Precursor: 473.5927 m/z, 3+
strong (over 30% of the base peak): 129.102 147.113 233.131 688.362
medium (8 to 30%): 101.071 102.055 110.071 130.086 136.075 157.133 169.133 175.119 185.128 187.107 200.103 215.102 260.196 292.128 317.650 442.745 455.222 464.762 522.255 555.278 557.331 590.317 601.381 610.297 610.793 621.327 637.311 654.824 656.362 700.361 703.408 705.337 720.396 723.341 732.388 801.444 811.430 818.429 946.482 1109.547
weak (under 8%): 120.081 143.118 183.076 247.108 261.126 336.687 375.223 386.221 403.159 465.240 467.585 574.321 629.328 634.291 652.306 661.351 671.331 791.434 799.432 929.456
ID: KKENGAAVVM[Oxidation]DLK
Assignment confidence: confident, 99%
Mods: oxidation on M10; Formula: C60H107N17O20S; Theoretical neutral mass: 1417.7599 Da; Precursor error: -2.6 ppm; Intensity explained: 31%; From protein: Uncharacterized protein (DW712_03655, A0A3E4KXC0); Location: 70-82; Species: Bacteroides intestinalis
Identified fragments:
b2++ 129.102
y1+ 147.113
y2+ 260.196
y5+ 621.327
y1-NH3+ 130.086
internal-GAA 200.103
y6+ 720.396
y4+ 522.255
imm. E 102.055
y5-CH4SO+ 557.331
y3+ 375.223
precursor-H2O+++ 467.585
y7+ 791.434
Likely interfering peptide: IAQYQLDDAKEK (3+), giving b2+ 185.128, y5+ 590.317, y6+ 705.337, y7+ 818.429, y8+ 946.482, y9+ 1109.547

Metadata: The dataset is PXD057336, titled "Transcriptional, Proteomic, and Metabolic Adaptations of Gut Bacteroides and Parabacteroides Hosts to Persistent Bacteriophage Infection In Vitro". Pellets and lyophilized supernatants were lysed in SDS/TEAB, reduced with DTT, alkylated with IAA and trypsin-digested on S-Trap columns. 1D nanoLC-MS/MS ran on a 75 cm C18 column with a 140 min gradient on an Orbitrap Exploris 480, top-15 DDA. Digestion was done with trypsin. Run on Orbitrap Exploris 480, fragmented with HCD.